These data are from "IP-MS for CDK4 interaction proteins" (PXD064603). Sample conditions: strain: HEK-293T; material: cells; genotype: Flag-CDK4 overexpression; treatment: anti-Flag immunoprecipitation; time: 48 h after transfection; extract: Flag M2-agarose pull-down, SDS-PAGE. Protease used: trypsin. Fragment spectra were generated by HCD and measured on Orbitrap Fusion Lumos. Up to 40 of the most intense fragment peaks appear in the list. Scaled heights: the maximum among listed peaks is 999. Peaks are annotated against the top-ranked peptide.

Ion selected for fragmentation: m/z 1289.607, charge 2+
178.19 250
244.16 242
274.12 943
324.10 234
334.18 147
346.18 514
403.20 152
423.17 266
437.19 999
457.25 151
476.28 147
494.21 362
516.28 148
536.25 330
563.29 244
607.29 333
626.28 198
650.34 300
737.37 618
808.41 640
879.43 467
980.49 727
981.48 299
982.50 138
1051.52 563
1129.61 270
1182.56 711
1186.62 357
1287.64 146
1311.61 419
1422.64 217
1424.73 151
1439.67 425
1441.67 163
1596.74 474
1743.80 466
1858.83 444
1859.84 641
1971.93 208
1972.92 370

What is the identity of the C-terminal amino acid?
Lysine, symbol K.

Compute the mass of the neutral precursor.
2577.199 Da, calculated as (m/z − 1.00728) × 2.

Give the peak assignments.
437.19 b(3), 274.12 b(2), 1859.84 y(17) M+1, 808.41 y(8), 737.37 y(7), 1596.74 y(15), 1743.80 y(16), 1858.83 y(17), 1972.92 y(18) M+1, 494.21 int(C(+57.02)YVA), 607.29 b(5), 536.25 b(4), 650.34 y(6), 423.17 int(C(+57.02)YV), 324.10 int(C(+57.02)Y), 1971.93 y(18), 334.18 int(YVA), 476.28 y(4)

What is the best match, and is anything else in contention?
* LC(+57.02)YVALDFEQEMATVASSSSLEK, confident, 99%